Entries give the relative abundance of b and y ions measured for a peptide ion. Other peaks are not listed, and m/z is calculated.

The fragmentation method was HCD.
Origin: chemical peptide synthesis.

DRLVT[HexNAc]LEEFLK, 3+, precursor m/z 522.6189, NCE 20
147.113 519 y1
389.721 260 y6++
407.265 250 y3
484.288 230 b4
536.308 569 y4
665.350 999 y5
778.435 200 y6

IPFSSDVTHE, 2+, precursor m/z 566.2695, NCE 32
211.144 140 b2
285.119 280 y2
358.213 20 b3
386.167 180 y3
485.235 70 y4
509.727 999 y9++
600.262 40 y5
687.294 150 y6
774.326 679 y7
847.420 30 b8
921.395 569 y8
1018.448 250 y9

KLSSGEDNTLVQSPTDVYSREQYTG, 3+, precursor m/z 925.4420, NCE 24
177.087 599 y2
340.150 300 y3
466.720 300 b9++
523.262 300 b10++
572.796 300 b11++
636.825 300 b12++
680.341 799 b13++
708.326 999 y12++
751.842 400 y13++
753.353 100 y6
815.871 200 y14++
836.905 300 b16++
840.385 400 y7
886.439 100 b17++
932.432 400 b9
1003.448 699 y8
1045.516 799 b10
1089.537 200 b20++
1144.584 699 b11
1154.059 400 b21++
1217.543 100 y10
1218.088 699 b22++
1272.643 300 b12
1299.620 599 b23++
1359.675 300 b13
1415.644 300 y12
1502.676 100 y13

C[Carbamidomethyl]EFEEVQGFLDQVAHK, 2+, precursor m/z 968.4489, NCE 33
147.113 50 y1
284.172 330 y2
290.081 999 b2
355.209 380 y3
437.149 579 b3
454.277 200 y4
566.192 300 b4
582.336 220 y5
695.234 340 b5
697.363 220 y6
794.303 130 b6
810.447 220 y7
823.912 20 y14++
922.361 30 b7
957.515 110 y8
1014.537 659 y9
1142.595 290 y10
1241.664 320 y11
1370.706 200 y12
1499.749 140 y13
1646.817 80 y14

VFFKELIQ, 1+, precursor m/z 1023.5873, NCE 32
147.076 90 y1
247.144 619 b2
394.213 270 b3
522.307 170 b4
630.382 170 y5
651.350 979 b5
764.434 999 b6
777.451 70 y6
877.518 440 b7

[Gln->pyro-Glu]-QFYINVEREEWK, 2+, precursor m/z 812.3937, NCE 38
147.113 549 y1
259.108 80 b2
333.192 579 y2
422.171 579 b3
462.235 60 y3
488.248 20 y7++
517.259 10 b8++
535.255 190 b4
545.270 70 y8++
591.277 70 y4
601.812 50 y9++
649.298 80 b5
739.341 20 b11++
747.378 250 y5
748.366 200 b6
876.421 330 y6
877.409 110 b7
975.489 380 y7
1033.510 130 b8
1089.532 999 y8
1162.553 110 b9
1202.616 260 y9
1291.595 340 b10
1365.680 40 y10
1477.675 20 b11

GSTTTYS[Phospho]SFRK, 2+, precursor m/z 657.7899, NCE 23
147.113 220 y1
347.156 140 b4
448.204 310 b5
450.282 390 y3
484.716 170 y7++
535.239 410 y8++
585.763 639 y9++
611.267 230 b6
704.313 659 y5
867.376 999 y6
968.424 779 y7
1069.471 430 y8

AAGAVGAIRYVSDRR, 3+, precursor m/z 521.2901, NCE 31
143.081 360 b2
166.114 270 y2++
175.119 280 y1
200.103 360 b3
271.140 310 b4
331.220 160 y2
370.208 60 b5
476.260 20 y7++
515.296 90 b11++
532.802 40 y8++
533.279 40 y4
568.320 90 y9++
596.831 729 y10++
632.347 70 y5
646.365 480 y11++
681.884 160 y12++
694.376 30 b14++
710.394 999 y13++
745.913 200 y14++
1231.643 50 b13

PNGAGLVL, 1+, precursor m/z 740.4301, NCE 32
212.103 290 b2
269.124 549 b3
340.162 589 b4
397.183 240 b5
510.267 999 b6
609.336 460 b7

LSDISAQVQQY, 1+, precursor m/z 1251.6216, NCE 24
310.140 40 y2
316.150 20 b3
429.234 30 b4
438.198 130 y3
516.266 20 b5
537.267 70 y4
587.304 70 b6
665.325 290 y5
715.362 460 b7
736.362 150 y6
814.430 999 b8
823.394 190 y7
936.479 40 y8
942.489 519 b9
1051.505 40 y9
1070.548 699 b10

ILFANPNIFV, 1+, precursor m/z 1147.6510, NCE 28
227.175 110 b2
265.155 20 y2
374.244 110 b3
378.239 30 y3
445.281 90 b4
559.324 240 b5
589.334 999 y5
656.377 120 b6
703.377 120 y6
770.420 260 b7
883.504 490 b8
921.483 30 y8
1030.572 80 b9

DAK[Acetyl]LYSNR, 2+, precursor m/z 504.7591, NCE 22
175.119 20 y1
187.071 80 b2
289.162 50 y2
357.177 999 b3
376.194 290 y3
411.727 659 y6++
447.246 70 y7++
470.261 290 b4
539.257 869 y4
633.324 70 b5
652.341 989 y5
822.447 140 y6

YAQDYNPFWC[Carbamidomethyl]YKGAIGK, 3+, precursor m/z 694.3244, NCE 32
147.113 170 y1
204.134 569 y2
235.108 519 b2
317.218 130 y3
363.166 70 b3
388.255 30 y4
445.277 230 y5
448.737 40 y8++
478.193 150 b4
541.776 200 y9++
573.372 140 y6
615.310 150 y10++
663.837 999 y11++
720.858 330 y12++
736.435 240 y7
755.299 70 b6
802.390 130 y13++
859.903 260 y14++
896.466 460 y8
923.933 140 y15++
939.419 40 b15++
959.451 70 y16++
1082.545 519 y9
1229.614 110 y10
1326.666 340 y11